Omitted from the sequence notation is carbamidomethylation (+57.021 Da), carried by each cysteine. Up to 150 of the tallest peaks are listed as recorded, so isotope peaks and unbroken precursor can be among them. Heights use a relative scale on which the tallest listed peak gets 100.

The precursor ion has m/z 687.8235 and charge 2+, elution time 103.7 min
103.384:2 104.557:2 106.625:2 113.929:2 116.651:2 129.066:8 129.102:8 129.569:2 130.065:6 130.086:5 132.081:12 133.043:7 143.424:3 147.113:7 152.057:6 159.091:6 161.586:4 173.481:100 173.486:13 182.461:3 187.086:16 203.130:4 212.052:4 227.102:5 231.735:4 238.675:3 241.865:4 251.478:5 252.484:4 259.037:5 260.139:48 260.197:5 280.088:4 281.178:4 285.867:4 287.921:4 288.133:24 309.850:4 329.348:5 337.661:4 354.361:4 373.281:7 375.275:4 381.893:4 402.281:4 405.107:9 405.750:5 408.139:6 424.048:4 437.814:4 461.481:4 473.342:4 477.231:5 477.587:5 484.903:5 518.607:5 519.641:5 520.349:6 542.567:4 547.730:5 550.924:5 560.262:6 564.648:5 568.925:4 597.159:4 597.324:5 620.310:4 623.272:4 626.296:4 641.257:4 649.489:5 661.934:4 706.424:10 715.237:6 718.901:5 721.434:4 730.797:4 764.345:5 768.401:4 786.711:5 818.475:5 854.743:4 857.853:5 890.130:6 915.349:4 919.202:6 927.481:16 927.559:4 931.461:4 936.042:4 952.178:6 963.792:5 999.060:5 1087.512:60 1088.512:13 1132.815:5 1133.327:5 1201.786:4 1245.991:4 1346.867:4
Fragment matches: 147.113 y1 +K; 260.197 y2 +I; 373.281 y3 +L; 520.349 y4 +F; 927.481 y7 +DEY; 1087.512 y8 +C; 288.133 b2 +TW; 129.102 y1-H2O; 130.086 y1-NH3; 260.139 a2; 405.107 CDE internal; 408.139 DEY internal; 133.043 imm(C(cam)); 159.091 imm(W); 1088.512 y8 M+1
Best match: TWCDEYFLIK, probability 99%
Mods: only the fixed ones
Calculated monoisotopic mass: 1373.6326 Da
Precursor error: -0.1 ppm
Matched intensity: 31%
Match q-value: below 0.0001
Observed mass: 1373.632 Da
Order taken from the database: T1-W2, D4-Y6

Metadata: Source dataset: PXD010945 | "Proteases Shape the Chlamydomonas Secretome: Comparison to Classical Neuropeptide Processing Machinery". Organism of origin: Chlamydomonas reinhardtii. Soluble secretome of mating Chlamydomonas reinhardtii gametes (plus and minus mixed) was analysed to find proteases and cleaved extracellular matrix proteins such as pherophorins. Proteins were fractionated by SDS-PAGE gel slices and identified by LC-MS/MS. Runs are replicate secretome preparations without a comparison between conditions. Digestion of the proteins employed trypsin. The mass spectrometer used was Orbitrap Fusion, with HCD as the fragmentation method.